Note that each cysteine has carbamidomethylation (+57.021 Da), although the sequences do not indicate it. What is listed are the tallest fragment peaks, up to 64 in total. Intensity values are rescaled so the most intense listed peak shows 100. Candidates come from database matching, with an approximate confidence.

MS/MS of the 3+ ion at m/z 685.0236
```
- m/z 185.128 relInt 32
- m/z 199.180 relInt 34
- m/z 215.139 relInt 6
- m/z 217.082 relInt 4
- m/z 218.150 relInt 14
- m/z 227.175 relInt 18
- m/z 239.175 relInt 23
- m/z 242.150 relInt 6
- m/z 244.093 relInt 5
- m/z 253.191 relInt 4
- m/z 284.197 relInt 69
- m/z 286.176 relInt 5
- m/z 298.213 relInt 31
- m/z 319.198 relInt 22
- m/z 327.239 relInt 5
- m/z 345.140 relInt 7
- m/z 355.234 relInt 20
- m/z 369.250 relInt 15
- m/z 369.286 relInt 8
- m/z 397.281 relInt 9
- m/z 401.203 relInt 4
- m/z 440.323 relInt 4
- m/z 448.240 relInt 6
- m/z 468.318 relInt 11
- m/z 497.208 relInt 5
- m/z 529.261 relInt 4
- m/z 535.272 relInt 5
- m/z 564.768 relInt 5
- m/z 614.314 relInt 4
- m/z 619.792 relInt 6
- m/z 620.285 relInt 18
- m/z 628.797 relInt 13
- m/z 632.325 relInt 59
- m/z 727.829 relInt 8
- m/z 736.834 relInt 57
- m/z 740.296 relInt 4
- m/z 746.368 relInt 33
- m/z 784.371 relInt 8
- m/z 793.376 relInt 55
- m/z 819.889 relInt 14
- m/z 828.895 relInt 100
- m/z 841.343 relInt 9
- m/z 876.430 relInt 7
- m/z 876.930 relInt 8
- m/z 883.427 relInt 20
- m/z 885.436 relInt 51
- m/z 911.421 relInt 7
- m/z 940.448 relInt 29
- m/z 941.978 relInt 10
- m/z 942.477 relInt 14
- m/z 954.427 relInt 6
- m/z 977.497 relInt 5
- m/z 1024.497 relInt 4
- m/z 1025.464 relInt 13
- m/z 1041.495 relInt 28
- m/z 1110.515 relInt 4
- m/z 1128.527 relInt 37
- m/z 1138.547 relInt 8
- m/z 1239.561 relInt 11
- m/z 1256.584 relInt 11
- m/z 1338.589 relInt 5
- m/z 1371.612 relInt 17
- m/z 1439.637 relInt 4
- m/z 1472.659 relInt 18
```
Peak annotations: 218.150 [y2], 319.198 [y3], 448.240 [y4], 535.272 [y5], 632.325 [y6], 746.368 [y7], 883.427 [y8], 940.448 [y9], 1041.495 [y10], 1128.527 [y11], 564.768 [y11^2+], 1256.584 [y12], 628.797 [y12^2+], 1371.612 [y13], 1472.659 [y14], 736.834 [y14^2+], 793.376 [y15^2+], 828.895 [y16^2+], 885.436 [y17^2+], 941.978 [y18^2+], 977.497 [y19^2+], 284.197 [b3], 397.281 [b4], 468.318 [b5], 614.314 [y6-18], 1110.515 [y11-18], 1239.561 [y12-17], 619.792 [y12-18^2+], 620.285 [y12-17^2+], 727.829 [y14-18^2+], 784.371 [y15-18^2+], 819.889 [y16-18^2+], 876.430 [y17-18^2+], 876.930 [y17-17^2+], 369.286 [a4], 440.323 [a5], 185.128 [int. AI], 199.180 [int. II-28], 215.139 [int. LT], 217.082 [int. TD], 227.175 [int. II], 244.093 [int. DQ], 286.176 [int. ALT], 298.213 [int. AII], 345.140 [int. TDQ], 369.250 [int. AIIA], 401.203 [int. ALTD], 942.477 [y18^2+ M+1]
Possible peptides:
1. VAIIALTDQSTGHNPSETAK [99%]
Calculated mass: 2052.0487 Da
Precursor error: +0.1 ppm
Share of listed intensity explained: 88%
Backbone bonds with an ion: 18 of 19
Protein's organism: Chaetomium thermophilum
Measured neutral mass: 2052.049 Da

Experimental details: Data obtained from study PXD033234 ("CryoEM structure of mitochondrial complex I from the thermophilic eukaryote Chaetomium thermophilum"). Biological source: Thermochaetoides thermophila. Mitochondrial complex I was purified from the thermophilic fungus Chaetomium thermophilum for a cryo-EM structure study. A single proteomic run checks the protein composition of the purified complex. Recorded for this sample: material: purified mitochondrial complex I. The proteins were cleaved with trypsin. Peptides were fragmented with HCD and the spectra were recorded on Orbitrap Fusion Lumos.